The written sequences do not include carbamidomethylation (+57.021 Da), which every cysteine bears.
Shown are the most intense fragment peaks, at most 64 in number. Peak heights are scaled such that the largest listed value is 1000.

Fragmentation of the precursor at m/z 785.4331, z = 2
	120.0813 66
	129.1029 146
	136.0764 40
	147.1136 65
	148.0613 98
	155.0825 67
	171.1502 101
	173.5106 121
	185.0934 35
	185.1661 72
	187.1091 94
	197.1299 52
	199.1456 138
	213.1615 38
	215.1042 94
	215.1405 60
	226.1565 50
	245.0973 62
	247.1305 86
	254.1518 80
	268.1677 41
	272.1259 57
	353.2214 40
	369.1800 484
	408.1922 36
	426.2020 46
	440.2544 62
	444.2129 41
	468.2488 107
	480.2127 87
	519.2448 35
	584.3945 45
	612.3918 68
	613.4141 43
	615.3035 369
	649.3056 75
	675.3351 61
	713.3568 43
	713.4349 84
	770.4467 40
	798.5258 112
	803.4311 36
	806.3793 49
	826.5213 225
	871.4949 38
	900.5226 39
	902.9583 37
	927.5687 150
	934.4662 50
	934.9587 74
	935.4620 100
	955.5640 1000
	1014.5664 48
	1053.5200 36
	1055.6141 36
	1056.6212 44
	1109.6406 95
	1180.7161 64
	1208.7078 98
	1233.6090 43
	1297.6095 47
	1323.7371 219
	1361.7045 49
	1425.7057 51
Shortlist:
- RITQITIEPGVDVE: 99%
Formula: C68H116N18O24 | Mass error: +6.8 ppm | Explained intensity: 56% | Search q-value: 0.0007 | Protein match: Small ribosomal subunit protein uS10 (RPS20, P38701) | Position in protein: 102-115 | Organism: Saccharomyces cerevisiae | Peptide ends: one end was not made by the enzyme | Order not shown by the fragments: R1-I5, P9-G10
Peak assignments:
	120.0813 66 none
	129.1029 146 none
	136.0764 40 none
	147.1136 65 none
	148.0613 98 y1+
	155.0825 67 none
	171.1502 101 none
	173.5106 121 none
	185.0934 35 none
	185.1661 72 none
	187.1091 94 none
	197.1299 52 none
	199.1456 138 none
	213.1615 38 none
	215.1042 94 none
	215.1405 60 none
	226.1565 50 none
	245.0973 62 none
	247.1305 86 y2+
	254.1518 80 int(PGV)
	268.1677 41 none
	272.1259 57 int(GVD)
	353.2214 40 none
	369.1800 484 int(PGVD)
	408.1922 36 none
	426.2020 46 none
	440.2544 62 none
	444.2129 41 none
	468.2488 107 int(PGVDV)
	480.2127 87 none
	519.2448 35 none
	584.3945 45 a5+
	612.3918 68 b5+
	613.4141 43 none
	615.3035 369 y6+
	649.3056 75 none
	675.3351 61 none
	713.3568 43 none
	713.4349 84 b6+
	770.4467 40 none
	798.5258 112 a7+
	803.4311 36 none
	806.3793 49 none
	826.5213 225 b7+
	871.4949 38 none
	900.5226 39 none
	902.9583 37 none
	927.5687 150 a8+
	934.4662 50 none
	934.9587 74 none
	935.4620 100 none
	955.5640 1000 b8+
	1014.5664 48 none
	1053.5200 36 none
	1055.6141 36 none
	1056.6212 44 none
	1109.6406 95 b10+
	1180.7161 64 a11+
	1208.7078 98 b11+
	1233.6090 43 none
	1297.6095 47 none
	1323.7371 219 b12+
	1361.7045 49 none
	1425.7057 51 none

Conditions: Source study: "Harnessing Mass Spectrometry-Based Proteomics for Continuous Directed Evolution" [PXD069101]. Organism: Saccharomyces cerevisiae. The sample: method: nano C18 LC, Orbitrap Fusion DDA, label-free. Digestion: trypsin. Tandem mass spectra were obtained by HCD.